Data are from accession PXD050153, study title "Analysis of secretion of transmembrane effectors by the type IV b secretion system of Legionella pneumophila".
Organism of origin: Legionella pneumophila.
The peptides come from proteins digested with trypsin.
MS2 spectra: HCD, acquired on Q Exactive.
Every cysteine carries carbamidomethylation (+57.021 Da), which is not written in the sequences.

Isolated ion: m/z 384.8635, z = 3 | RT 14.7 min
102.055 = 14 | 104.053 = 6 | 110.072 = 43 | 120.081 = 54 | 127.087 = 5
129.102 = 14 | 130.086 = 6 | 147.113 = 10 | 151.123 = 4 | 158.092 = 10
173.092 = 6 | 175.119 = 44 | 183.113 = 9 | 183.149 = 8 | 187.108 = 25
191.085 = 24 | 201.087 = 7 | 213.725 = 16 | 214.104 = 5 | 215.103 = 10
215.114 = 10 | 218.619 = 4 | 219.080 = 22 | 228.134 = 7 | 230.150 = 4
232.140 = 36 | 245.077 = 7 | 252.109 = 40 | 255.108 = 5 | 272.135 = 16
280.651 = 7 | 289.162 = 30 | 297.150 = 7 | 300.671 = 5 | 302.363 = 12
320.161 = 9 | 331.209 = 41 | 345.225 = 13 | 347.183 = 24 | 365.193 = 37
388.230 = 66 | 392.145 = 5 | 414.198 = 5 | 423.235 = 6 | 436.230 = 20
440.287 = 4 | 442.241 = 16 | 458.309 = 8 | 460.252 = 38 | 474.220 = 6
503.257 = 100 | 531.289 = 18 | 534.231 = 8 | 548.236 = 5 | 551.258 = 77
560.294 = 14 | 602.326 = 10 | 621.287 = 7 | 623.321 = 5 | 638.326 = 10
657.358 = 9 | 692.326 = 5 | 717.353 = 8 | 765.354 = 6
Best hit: HNLADVDVNR (prob. 0.99)
Mods: none
Molecular formula: C47H77N17O17
Theoretical neutral mass: 1151.5683 Da
Error: +0.3 ppm
Precursor neutral mass: 1151.569 Da
Order not fixed by the main ion series: H1-N2
Ion assignments: 110.072 = imm H, 158.092 = y1-NH3, 175.119 = y1, 187.108 = internal DV-CO, 215.103 = internal DV, 218.619 = b4++, 228.134 = internal NL, 252.109 = b2, 272.135 = y2-NH3, 289.162 = y2, 347.183 = b3-H2O, 365.193 = b3, 388.230 = y3, 414.198 = internal NLAD, 436.230 = b4, 503.257 = y4, 534.231 = b5-NH3, 551.258 = b5, 602.326 = y5, 717.353 = y6, 765.354 = b7